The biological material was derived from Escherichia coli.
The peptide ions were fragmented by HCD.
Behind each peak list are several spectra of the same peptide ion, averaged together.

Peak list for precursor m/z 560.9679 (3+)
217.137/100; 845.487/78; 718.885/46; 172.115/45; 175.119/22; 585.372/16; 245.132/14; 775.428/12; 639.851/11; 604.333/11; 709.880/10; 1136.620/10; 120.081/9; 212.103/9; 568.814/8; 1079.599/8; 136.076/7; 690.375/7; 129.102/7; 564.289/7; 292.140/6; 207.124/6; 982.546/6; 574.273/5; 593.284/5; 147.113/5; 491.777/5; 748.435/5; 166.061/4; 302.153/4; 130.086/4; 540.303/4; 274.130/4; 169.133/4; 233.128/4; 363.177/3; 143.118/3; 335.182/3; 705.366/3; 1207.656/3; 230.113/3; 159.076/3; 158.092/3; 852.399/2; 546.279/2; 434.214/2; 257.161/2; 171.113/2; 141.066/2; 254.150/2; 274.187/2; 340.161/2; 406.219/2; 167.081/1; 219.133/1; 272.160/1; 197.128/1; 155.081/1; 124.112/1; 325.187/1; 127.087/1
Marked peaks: {"175.119": "y1 +R", "274.187": "y2 +V", "585.372": "y5 +PTI", "748.435": "y6 +Y", "845.487": "y7 +P", "982.546": "y8 +H", "491.777": "y8++", "1079.599": "y9 +P", "540.303": "y9++", "1136.620": "y10 +G", "568.814": "y10++", "1207.656": "y11 +A", "604.333": "y11++", "639.851": "y12++ +A", "690.375": "y13++ +T", "718.885": "y14++ +G", "775.428": "y15++ +L", "245.132": "b2 +ML", "302.153": "b3 +G", "158.092": "y1-NH3", "257.161": "y2-NH3", "709.880": "y14-H2O++", "217.137": "a2", "127.087": "int. GP-CO", "141.066": "int. GT-H2O", "143.118": "int. LG-CO", "155.081": "int. GP", "159.076": "int. GT", "171.113": "int. LG", "212.103": "int. GTA-H2O", "230.113": "int. GTA", "254.150": "int. LGT-H2O", "272.160": "int. LGT", "292.140": "int. GPH", "363.177": "int. AGPH", "136.076": "Y immonium"}
Assignment: MLGTAAGPHPYPTIVR
Chance of being right: 0.99
PTMs: none | Matched intensity: 77% | Backbone bonds with an ion: 13 of 15 | Source protein: Tryptophan synthase beta chain (trpB, P0A879) | Position in protein: 187-202 | Organism: Escherichia coli